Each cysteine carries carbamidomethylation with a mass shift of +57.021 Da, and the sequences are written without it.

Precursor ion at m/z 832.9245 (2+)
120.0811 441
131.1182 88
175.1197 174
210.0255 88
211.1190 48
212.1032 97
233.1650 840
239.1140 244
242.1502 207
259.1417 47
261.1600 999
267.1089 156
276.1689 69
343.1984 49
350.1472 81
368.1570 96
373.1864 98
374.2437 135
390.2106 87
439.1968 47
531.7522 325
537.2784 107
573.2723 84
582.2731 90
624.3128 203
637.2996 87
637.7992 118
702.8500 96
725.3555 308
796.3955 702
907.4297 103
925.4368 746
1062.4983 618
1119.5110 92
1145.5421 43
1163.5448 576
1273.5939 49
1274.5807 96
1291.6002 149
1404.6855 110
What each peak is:
  120.0811 imm. F
  175.1197 y1
  211.1190 int. TH-CO
  233.1650 a2
  239.1140 int. TH
  242.1502 int. LQ
  259.1417 y2-NH3
  261.1600 b2
  267.1089 int. HE
  276.1689 y2
  343.1984 int. LQT
  350.1472 int. THE-H2O
  368.1570 int. THE
  373.1864 y3-NH3
  374.2437 b3
  390.2106 y3
  439.1968 int. THEA
  531.7522 y9²⁺
  537.2784 y4
  573.2723 y10-H2O²⁺
  582.2731 y10²⁺
  624.3128 y5
  637.2996 y11-H2O²⁺
  637.7992 y11-NH3²⁺
  702.8500 y12²⁺
  725.3555 y6
  796.3955 y7
  907.4297 y8-H2O
  925.4368 y8
  1062.4983 y9
  1145.5421 y10-H2O
  1163.5448 y10
  1273.5939 y11-H2O
  1274.5807 y11-NH3
  1291.6002 y11
  1404.6855 y12
Likeliest peptide: LFLQTHEATSFNTR - 0.99
Mods: none
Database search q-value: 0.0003

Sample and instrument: The material is from Glycine max. Sample details: strain: Williams 82; material: stem; genotype: GmIFS2-YFP transgenic; treatment: Sclerotinia sclerotiorum infection; extract: anti-GFP co-immunoprecipitation. Digestion of the proteins employed trypsin. Acquired on Q Exactive.